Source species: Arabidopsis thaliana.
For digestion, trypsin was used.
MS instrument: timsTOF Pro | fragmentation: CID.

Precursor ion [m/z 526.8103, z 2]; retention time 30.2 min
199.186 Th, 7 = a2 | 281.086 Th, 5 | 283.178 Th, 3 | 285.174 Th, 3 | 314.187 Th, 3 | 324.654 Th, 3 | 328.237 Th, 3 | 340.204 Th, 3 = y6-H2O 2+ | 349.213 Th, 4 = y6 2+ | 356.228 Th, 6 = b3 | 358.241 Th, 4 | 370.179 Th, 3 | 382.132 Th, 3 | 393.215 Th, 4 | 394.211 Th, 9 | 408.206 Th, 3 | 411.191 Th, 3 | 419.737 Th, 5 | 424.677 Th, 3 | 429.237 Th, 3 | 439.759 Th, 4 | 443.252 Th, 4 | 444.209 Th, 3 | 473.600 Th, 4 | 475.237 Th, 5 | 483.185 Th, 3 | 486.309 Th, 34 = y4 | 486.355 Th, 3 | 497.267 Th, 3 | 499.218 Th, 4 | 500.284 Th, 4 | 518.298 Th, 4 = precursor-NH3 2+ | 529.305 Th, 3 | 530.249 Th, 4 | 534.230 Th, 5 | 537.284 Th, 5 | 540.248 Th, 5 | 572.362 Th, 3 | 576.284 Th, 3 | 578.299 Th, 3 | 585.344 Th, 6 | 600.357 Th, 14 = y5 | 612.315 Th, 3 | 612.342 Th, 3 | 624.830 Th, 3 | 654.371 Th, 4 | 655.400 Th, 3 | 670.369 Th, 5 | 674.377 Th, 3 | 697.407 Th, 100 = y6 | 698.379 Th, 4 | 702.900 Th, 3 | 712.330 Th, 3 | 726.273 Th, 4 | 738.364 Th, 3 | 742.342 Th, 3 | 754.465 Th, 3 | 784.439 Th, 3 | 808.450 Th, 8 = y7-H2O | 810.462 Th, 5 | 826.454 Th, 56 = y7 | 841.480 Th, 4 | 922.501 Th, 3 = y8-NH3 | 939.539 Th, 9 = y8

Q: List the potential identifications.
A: ILEPNPITR
P(correct): 99%

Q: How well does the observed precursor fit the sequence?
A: Referenced to the computed m/z of 526.8086, the error is +3.3 ppm.

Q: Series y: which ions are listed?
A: y4, y5, y6, y7 and y8.

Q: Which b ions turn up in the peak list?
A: b3.